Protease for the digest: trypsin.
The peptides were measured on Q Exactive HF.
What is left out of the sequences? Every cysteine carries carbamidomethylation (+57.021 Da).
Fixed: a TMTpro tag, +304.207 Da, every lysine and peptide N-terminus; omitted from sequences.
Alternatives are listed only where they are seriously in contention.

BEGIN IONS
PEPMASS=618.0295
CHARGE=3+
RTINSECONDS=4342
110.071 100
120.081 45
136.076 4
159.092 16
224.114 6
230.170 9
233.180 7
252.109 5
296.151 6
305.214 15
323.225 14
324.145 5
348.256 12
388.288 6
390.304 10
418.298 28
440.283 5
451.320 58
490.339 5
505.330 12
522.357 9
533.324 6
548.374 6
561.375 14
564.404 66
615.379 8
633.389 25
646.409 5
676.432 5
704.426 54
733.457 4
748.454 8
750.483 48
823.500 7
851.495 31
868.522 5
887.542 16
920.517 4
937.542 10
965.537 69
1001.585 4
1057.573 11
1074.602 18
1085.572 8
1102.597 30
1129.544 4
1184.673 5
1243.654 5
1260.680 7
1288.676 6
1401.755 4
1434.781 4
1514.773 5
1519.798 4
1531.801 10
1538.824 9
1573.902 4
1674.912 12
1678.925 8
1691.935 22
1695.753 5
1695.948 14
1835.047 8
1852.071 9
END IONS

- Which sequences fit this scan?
  LSQAFNHWLK
Est. probability: 0.99
Could also be: none close

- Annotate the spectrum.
    110.071 immonium H
  120.081 immonium F
  159.092 immonium W
  224.114 int(NH-CO)
  252.109 int(NH)
  296.151 int(HW-CO)
  305.214 whole tag
  324.145 int(HW)
  390.304 a1
  418.298 b1
  451.320 y1
  505.330 b2
  564.404 y2
  615.379 b3-H2O
  633.389 b3
  676.432 a4
  704.426 b4
  733.457 y3-NH3
  750.483 y3
  823.500 a5
  851.495 b5
  887.542 y4
  937.542 a6
  965.537 b6
  1001.585 y5
  1074.602 a7
  1085.572 b7-NH3
  1102.597 b7
  1260.680 a8
  1288.676 b8
  1401.755 b9
  1434.781 y9
  1852.071 precursor

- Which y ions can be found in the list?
  y1, y2, y3, y4, y5 and y9.

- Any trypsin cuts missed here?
  Count: 0.

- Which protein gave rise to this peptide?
  Geranylgeranyl pyrophosphate synthase (Ggps1, Q6F596), residues 31 to 40.

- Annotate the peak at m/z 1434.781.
  For m/z 1434.781, the assignment is y9: the last 9 residues (SQAFNHWLK), charge 1+.